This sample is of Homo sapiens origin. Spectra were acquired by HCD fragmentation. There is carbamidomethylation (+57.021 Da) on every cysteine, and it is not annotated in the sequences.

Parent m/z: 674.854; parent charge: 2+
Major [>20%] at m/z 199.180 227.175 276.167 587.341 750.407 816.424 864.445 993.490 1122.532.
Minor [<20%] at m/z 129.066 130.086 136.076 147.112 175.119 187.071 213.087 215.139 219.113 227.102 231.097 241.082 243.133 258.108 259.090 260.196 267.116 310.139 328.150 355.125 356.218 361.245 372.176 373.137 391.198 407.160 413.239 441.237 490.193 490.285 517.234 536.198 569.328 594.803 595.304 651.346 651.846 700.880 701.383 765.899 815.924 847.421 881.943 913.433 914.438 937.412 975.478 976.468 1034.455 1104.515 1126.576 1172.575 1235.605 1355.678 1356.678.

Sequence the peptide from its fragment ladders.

Precursor record: m/z 674.854 | charge 2+ | neutral mass 1347.693 Da.

y series, C-terminal residue first, counted from water plus a proton (19.018):
y1 147.112: +128.094 = K
y2 260.196: +113.084 = L/I
y3 361.245: +101.049 = T
y4 490.285: +129.040 = E
y5 587.341: +97.056 = P
y6 750.407: +163.066 = Y
y7 864.445: +114.038 = N
y8 993.490: +129.045 = E
y9 1122.532: +129.042 = E
y10 1235.605: +113.073 = L/I
MH+ minus the last y ion: 113.10 = L/I

Stepping through the b ions from the N-terminus, beginning from a proton (1.007):
b2 227.175: +226.168 = a gap consistent with L/I + L/I
b3 356.218: +129.043 = E

The peptide comes out as LLEENYPETLK, calculated mass 1347.692 Da. The steps do not tell L from I, so the letters chosen there are not shown by the ladders.

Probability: 0.99
Annotated peaks: 147.11 y(1), 260.20 y(2), 361.25 y(3), 490.29 y(4), 587.34 y(5), 750.41 y(6), 864.45 y(7), 993.49 y(8), 1122.53 y(9), 1235.61 y(10), 227.18 b(2), 356.22 b(3), 130.09 y(1)-NH3, 569.33 y(5)-H2O, 847.42 y(7)-NH3, 975.48 y(8)-H2O, 976.47 y(8)-NH3, 1104.52 y(9)-H2O, 199.18 a(2), 213.09 int(ET-H2O), 215.14 int(TL), 227.10 int(PE), 231.10 int(ET), 241.08 int(EE-H2O), 243.13 int(LE), 259.09 int(EE), 310.14 int(PET-H2O), 328.15 int(PET), 355.13 int(EEN-H2O), 372.18 int(LEE), 373.14 int(EEN), 407.16 int(ENY), 441.24 int(PETL), 536.20 int(EENY), 136.08 immonium Y